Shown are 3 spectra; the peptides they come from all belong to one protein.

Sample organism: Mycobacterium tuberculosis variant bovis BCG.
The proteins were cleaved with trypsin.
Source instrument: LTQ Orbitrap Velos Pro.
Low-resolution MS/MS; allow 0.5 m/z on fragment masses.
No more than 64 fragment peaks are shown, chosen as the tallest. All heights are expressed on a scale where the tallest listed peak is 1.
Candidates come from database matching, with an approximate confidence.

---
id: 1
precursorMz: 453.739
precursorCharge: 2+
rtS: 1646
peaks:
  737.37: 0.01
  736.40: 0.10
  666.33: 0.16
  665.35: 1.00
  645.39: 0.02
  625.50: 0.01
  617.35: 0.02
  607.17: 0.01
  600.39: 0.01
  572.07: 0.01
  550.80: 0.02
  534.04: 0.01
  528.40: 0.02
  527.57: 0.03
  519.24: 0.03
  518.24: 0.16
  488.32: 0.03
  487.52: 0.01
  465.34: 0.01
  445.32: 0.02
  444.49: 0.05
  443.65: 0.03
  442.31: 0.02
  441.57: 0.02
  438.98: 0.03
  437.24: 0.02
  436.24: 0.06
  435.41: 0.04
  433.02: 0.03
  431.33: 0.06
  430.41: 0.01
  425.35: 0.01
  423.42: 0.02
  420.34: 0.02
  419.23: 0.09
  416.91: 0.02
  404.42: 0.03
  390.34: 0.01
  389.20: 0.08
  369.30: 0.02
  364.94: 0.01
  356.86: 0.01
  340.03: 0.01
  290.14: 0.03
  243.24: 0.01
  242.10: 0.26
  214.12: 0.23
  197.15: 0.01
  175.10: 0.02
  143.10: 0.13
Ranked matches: {"[Carbamidomethyl]-LAFVEDR": "high"}
Ion assignments: y1 at 175.10; y2 at 290.14; y3 at 419.23; y4 at 518.24; y5 at 665.35; y6 at 736.40; b2 at 242.10; b3 at 389.20; b4 at 488.32; a1 at 143.10; a2 at 214.12; b3 isotope at 390.34; y3 isotope at 420.34; y4 isotope at 519.24; y5 isotope at 666.33; y6 isotope at 737.37

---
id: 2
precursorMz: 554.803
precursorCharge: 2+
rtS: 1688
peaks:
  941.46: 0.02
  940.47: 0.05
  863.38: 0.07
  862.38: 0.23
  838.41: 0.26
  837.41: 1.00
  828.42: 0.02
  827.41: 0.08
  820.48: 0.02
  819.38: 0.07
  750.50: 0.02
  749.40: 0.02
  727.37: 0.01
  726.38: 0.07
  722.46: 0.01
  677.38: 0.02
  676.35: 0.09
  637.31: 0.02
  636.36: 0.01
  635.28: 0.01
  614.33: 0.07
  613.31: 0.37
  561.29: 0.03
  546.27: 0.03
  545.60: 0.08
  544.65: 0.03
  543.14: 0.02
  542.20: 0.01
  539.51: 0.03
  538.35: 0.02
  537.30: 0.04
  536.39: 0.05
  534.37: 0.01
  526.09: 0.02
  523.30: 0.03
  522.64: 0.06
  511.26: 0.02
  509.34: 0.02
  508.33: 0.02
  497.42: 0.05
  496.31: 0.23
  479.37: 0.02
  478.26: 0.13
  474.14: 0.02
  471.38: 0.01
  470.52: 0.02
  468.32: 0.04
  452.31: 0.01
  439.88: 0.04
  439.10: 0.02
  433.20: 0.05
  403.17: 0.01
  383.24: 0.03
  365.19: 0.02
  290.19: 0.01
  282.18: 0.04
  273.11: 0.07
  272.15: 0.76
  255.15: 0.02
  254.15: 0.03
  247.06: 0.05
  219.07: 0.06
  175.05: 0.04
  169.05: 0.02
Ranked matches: {"PALTLPEDPR": "very high"}
Ion assignments: y1 at 175.05; y2 at 272.15; y5 at 613.31; y6 at 726.38; y7 at 827.41; y8 at 940.47; b3 at 282.18; b4 at 383.24; b5 at 496.31; b8 at 837.41; b4-H2O at 365.19; b5-H2O at 478.26; b8-H2O at 819.38; a5 at 468.32; b5-H2O isotope at 479.37; b5 isotope at 497.42; y5 isotope at 614.33; y6 isotope at 727.37; b8-H2O isotope at 820.48; y7 isotope at 828.42; b8 isotope at 838.41; y8 isotope at 941.46

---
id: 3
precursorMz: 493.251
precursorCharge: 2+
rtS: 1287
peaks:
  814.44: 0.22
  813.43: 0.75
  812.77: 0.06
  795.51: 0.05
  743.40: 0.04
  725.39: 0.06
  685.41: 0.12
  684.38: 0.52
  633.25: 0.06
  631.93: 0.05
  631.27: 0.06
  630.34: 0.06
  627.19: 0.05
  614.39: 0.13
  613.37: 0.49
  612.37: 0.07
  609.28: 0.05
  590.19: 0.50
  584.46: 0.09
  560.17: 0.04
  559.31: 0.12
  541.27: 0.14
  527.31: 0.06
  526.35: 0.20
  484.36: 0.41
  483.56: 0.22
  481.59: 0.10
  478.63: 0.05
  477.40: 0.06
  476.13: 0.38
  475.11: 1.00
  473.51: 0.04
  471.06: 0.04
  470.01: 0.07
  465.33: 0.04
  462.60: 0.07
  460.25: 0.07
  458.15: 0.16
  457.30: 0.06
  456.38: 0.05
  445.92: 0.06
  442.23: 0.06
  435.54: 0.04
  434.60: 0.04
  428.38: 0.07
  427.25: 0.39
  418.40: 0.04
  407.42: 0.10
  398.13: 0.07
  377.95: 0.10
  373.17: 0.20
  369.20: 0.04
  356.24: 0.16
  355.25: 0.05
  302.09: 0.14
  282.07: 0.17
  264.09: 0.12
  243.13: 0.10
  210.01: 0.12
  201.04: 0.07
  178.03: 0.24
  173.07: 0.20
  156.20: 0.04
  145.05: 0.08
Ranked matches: {"TAEASVALSH": "very high"}
Ion assignments: y1 at 156.20; y2 at 243.13; y3 at 356.24; y4 at 427.25; y5 at 526.35; y6 at 613.37; y7 at 684.38; y8 at 813.43; y8++ at 407.42; b2 at 173.07; b3 at 302.09; b4 at 373.17; b5 at 460.25; b6 at 559.31; b7 at 630.34; b8 at 743.40; y8-H2O at 795.51; b4-H2O at 355.25; b5-H2O at 442.23; b6-H2O at 541.27; b7-H2O at 612.37; b8-H2O at 725.39; a2 at 145.05; precursor-H2O++ at 484.36; y4 isotope at 428.38; y5 isotope at 527.31; b6 isotope at 560.17; y6 isotope at 614.39; y7 isotope at 685.41; y8 isotope at 814.44

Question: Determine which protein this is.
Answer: Type 1 encapsulin shell protein (enc, I6WZG6).

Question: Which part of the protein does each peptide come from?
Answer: LAFVEDR (111-117), PALTLPEDPR (138-147), TAEASVALSH (256-265).

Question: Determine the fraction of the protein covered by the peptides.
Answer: 27 of 265 amino acid residues (10%).